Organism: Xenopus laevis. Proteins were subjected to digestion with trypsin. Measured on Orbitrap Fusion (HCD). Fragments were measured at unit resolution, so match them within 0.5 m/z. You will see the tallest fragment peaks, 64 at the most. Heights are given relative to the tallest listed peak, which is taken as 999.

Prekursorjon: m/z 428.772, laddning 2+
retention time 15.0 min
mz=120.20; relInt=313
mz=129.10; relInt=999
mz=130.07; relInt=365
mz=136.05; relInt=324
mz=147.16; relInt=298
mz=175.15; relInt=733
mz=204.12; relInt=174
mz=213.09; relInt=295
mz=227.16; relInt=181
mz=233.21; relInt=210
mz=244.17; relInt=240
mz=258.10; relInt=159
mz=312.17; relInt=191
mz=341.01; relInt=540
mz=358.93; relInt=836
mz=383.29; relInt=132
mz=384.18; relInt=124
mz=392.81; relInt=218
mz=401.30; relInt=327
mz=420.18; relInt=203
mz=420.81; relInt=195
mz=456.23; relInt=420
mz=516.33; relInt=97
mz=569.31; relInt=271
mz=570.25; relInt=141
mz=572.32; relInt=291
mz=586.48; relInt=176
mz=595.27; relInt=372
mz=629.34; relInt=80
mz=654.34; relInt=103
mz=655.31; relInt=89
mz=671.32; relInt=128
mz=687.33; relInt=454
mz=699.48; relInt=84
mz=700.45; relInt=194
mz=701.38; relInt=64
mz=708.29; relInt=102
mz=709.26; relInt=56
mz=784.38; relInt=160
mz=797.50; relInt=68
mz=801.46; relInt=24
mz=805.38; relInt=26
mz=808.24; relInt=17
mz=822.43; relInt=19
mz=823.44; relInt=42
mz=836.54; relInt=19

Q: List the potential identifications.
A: RAIDLIR, 0.99

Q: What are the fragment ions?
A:
| m/z | ion |
|---|---|
| 129.10 | a1 |
| 175.15 | y1 |
| 456.23 | b4 |
| 401.30 | y3 |
| 569.31 | b5 |
| 700.45 | y6 |
| 383.29 | y3-H2O |
| 516.33 | y4 |
| 629.34 | y5 |
| 701.38 | y6 iso1 |